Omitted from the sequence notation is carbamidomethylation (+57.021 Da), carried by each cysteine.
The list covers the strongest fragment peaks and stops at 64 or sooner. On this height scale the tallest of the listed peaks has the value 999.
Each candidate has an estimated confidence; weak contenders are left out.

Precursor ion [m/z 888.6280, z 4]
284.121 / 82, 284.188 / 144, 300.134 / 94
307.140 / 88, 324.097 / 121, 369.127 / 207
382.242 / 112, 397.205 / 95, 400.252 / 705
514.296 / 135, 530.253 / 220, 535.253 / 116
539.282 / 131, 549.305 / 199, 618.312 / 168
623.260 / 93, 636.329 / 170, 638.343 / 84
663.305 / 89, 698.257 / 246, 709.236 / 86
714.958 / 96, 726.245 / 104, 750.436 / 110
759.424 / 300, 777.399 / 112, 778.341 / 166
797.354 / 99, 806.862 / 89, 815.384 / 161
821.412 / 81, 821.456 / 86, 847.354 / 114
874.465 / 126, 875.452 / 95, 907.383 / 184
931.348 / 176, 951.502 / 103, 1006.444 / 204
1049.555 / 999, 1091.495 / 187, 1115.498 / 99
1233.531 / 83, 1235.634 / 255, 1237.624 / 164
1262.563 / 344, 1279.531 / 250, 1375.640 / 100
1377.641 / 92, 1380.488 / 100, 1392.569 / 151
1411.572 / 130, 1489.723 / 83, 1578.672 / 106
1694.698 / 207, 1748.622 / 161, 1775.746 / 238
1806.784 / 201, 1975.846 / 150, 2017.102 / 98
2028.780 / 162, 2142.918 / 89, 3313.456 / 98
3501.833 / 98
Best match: AHCLSEVEHDTMPADLP[Oxidation]AIAADFVEDQEVCK plus a potassium ion in place of a proton (+37.956 Da), site not determined
Reliability: outside chance, 25%
Not ruled out: AHCLSEVEHDTMP[Oxidation]ADLPAIAADFVEDQEVCK, carrying a potassium ion in place of a proton (+37.956 Da) at an undetermined site (outside chance, 10%)
The site of the modification is ambiguous.
What each peak is, assuming the first: {"b11": 1279.531, "b30-NH3++": 1694.698, "b3": 369.127, "y8": 1006.444, "y7": 907.383, "y6": 778.341, "b18": 2028.780, "b12-H2O": 1392.569, "y4": 535.253, "b14": 1578.672, "b7": 797.354, "y5": 663.305, "y2": 307.140}

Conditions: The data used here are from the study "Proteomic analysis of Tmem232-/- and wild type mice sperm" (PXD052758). Species sampled: Mus musculus. Digestion of the proteins employed trypsin. Measurements were performed with timsTOF Pro as the instrument. Charge deconvolution was applied to those fragments whose charge was readable.